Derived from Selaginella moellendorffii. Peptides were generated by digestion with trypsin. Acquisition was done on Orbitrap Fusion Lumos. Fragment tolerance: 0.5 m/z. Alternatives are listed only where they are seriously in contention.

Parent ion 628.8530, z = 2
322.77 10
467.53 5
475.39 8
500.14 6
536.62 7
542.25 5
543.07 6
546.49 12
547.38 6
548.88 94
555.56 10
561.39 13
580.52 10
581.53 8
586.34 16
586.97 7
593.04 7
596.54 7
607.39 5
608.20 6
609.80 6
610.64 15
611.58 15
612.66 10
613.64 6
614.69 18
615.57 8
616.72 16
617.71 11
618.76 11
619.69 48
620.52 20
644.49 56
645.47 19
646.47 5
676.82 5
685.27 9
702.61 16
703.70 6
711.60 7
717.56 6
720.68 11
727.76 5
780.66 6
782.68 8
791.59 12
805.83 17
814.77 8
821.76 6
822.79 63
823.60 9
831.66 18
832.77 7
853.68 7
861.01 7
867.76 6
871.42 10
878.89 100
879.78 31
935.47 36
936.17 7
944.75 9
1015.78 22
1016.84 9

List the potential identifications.
1) LQALEGVAAASAR - 99%

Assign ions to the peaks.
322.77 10 unknown
467.53 5 unknown
475.39 8 y5
500.14 6 unknown
536.62 7 unknown
542.25 5 unknown
543.07 6 unknown
546.49 12 y6
547.38 6 unknown
548.88 94 unknown
555.56 10 b5
561.39 13 unknown
580.52 10 unknown
581.53 8 unknown
586.34 16 unknown
586.97 7 unknown
593.04 7 unknown
596.54 7 unknown
607.39 5 unknown
608.20 6 unknown
609.80 6 unknown
610.64 15 unknown
611.58 15 unknown
612.66 10 unknown
613.64 6 unknown
614.69 18 unknown
615.57 8 unknown
616.72 16 unknown
617.71 11 unknown
618.76 11 unknown
619.69 48 prec-H2O++
620.52 20 unknown
644.49 56 unknown
645.47 19 unknown
646.47 5 unknown
676.82 5 unknown
685.27 9 unknown
702.61 16 y8
703.70 6 y8 13C
711.60 7 b7
717.56 6 unknown
720.68 11 unknown
727.76 5 unknown
780.66 6 unknown
782.68 8 b8
791.59 12 unknown
805.83 17 unknown
814.77 8 unknown
821.76 6 unknown
822.79 63 unknown
823.60 9 unknown
831.66 18 y9
832.77 7 y9 13C
853.68 7 b9
861.01 7 unknown
867.76 6 unknown
871.42 10 unknown
878.89 100 unknown
879.78 31 unknown
935.47 36 unknown
936.17 7 unknown
944.75 9 y10
1015.78 22 y11
1016.84 9 y11 13C

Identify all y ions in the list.
y5, y6, y8, y9, y10 and y11.

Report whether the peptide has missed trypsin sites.
Missed sites: 0.